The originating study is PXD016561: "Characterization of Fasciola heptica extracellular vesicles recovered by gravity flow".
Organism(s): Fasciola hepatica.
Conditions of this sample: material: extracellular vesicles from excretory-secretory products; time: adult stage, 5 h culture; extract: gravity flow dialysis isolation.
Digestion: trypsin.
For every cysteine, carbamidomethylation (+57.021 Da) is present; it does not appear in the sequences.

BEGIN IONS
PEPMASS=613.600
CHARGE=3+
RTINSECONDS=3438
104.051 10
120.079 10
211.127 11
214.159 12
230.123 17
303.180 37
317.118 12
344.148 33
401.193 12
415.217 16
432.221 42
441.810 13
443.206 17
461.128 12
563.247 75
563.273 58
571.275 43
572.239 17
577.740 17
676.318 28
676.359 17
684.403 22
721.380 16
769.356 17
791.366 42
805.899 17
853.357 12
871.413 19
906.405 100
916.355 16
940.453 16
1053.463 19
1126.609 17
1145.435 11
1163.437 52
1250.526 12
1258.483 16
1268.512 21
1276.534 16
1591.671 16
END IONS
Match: IDDVQNTM(ox)DDIMEQR, 0.99
Modified residues: oxidation on M8 | Calculated mass: 1837.7822 Da | Explained intensity: 50% | Backbone bonds with an ion: 10 of 14 | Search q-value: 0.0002 | Protein: Charged multivesicular body protein 4Ba (D915_006367, A0A4E0RNX6)
Fragment assignments:
M immonium	104.051
y2	303.180
b3	344.148
a4	415.217
y3	432.221
b4	443.206
b5	571.275
y9++	577.740
y6	791.366
y7	906.405
b8-NH3	916.355
b10-H2O	1145.435
b10	1163.437
y10-H2O	1250.526
y10	1268.512
b11	1276.534